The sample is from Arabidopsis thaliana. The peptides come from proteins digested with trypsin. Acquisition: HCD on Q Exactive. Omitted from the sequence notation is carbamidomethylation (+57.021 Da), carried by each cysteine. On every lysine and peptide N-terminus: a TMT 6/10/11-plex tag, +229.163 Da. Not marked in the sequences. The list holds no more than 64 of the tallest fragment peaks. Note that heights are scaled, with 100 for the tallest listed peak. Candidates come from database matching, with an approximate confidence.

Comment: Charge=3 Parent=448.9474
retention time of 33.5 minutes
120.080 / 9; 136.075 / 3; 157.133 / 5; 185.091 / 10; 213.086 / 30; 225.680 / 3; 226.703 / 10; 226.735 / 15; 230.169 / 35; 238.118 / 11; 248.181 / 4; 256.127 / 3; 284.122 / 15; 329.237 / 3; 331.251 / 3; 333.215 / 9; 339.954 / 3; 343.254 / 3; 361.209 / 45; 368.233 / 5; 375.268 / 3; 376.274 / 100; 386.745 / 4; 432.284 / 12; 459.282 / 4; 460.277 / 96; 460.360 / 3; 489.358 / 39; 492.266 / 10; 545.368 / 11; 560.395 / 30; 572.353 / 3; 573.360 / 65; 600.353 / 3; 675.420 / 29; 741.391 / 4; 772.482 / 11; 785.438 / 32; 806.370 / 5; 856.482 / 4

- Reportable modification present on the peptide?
  No, there is none to report.

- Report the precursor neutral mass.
  That works out to 1343.820 Da: (m/z − 1.00728) × 3.

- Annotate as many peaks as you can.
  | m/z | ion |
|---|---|
| 376.27 | y1 |
| 460.28 | b2 |
| 573.36 | b3 |
| 361.21 | b1 |
| 489.36 | y2 |
| 230.17 | intact tag |
| 785.44 | b5 |
| 213.09 | internal-PD |
| 560.40 | y3 |
| 675.42 | y4 |
| 284.12 | internal-PDA |
| 432.28 | a2 |
| 545.37 | a3 |
| 185.09 | internal-PD-CO |
| 333.22 | a1 |
| 856.48 | b6 |
| 386.75 | y5++ |

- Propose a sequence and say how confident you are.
  MVIPDALK
How sure: very strong
Close rivals: none in contention

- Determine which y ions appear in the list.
  y1, y2, y3, y4 and y5.

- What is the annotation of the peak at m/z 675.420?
  m/z 675.420: y4, the last 4 residues (DALK), charge 1+.

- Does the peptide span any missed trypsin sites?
  Missed cleavages: none.